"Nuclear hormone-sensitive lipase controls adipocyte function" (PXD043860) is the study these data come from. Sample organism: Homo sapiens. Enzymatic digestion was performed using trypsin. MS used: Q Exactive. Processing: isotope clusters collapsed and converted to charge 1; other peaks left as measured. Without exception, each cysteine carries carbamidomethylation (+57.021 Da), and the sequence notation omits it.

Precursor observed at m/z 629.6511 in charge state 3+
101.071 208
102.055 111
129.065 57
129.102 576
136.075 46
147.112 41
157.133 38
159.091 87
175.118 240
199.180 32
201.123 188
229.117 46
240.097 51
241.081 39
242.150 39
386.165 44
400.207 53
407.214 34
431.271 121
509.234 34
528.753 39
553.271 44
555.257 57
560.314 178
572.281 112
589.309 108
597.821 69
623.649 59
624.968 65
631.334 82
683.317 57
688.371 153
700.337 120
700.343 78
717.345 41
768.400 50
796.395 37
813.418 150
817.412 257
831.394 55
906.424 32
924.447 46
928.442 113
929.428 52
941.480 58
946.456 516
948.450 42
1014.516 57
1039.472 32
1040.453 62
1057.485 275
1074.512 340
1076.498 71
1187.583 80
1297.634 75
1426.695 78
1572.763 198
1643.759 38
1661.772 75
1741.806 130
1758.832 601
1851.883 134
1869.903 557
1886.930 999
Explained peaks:
- y1 +R, 175.118
- y3 +QK, 431.271
- y4 +E, 560.314
- y5 +Q, 688.371
- y6 +E, 817.412
- y7 +E, 946.456
- y8 +Q, 1074.512
- y12, 1572.763
- y13 +W, 1758.832
- b4, 572.281
- b5 +Q, 700.343
- b6 +L, 813.418
- b6++, 407.214
- b7 +Q, 941.480
- y6-H2O++, 400.207
- y7-H2O, 928.442
- y7-NH3, 929.428
- y8-NH3, 1057.485
- y8-H2O++, 528.753
- y10-H2O, 1297.634
- y11-NH3, 1426.695
- y13-NH3, 1741.806
- b4-NH3, 555.257
- b5-NH3, 683.317
- b6-NH3, 796.395
- b7-NH3, 924.447
- parent-H2O+++, 623.649
- parent, 1886.930
- QL internal, 242.150
- EQQ internal, 386.165
- imm. Q, 101.071
- imm. E, 102.055
- imm. W, 159.091
ID: KWEQQLQEEQEQKR (prob. 0.99)
Mods: none; Calculated mass: 1885.9282 Da; Matched intensity: 65%; Bond coverage: 11 of 13; Organism: Homo sapiens; Order not fixed by the main ion series: E3-Q4, Q12-K13